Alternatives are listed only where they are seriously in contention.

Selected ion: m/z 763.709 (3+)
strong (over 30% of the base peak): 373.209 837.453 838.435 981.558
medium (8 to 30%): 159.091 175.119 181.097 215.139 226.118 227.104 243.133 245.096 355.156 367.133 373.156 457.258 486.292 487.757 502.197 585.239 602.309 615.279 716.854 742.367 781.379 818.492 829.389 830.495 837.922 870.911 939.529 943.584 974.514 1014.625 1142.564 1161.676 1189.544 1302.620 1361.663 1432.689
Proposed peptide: M[Oxidation]PQELIEASNWHGFFLPEK
Conf.: 0.99
PTMs: oxidation on M1; Molecular formula: C106H153N25O30S; Explained intensity: 59%; Protein match: Elongator complex protein 4 (ELP4, Q96EB1); Residues: 190-208; Taxon: Homo sapiens
Matched peaks: 159.091 (imm W), 181.097 (b2-CH4SO), 215.139 (int. EL-CO), 226.118 (int. PQ), 227.104 (int. PE), 243.133 (int. EL), 245.096 (b2), 373.156 (b3), 373.209 (y3), 486.292 (y4), 487.757 (y8++), 502.197 (b4), 615.279 (b5), 716.854 (y12++), 742.367 (p-CH4SO+++), 781.379 (y13++), 837.453 (y7), 837.922 (y14++), 974.514 (y8), 1142.564 (y9-H2O), 1361.663 (y11), 1432.689 (y12)

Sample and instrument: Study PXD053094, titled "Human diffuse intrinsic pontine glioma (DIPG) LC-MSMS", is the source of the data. Organism: Homo sapiens. Experimental condition: material: anti-Flag immunoprecipitate from whole-cell lysate; extract: Flag affinity pull-down, SDS-PAGE gel bands. For digestion, trypsin was used. Setup: Q Exactive HF, HCD.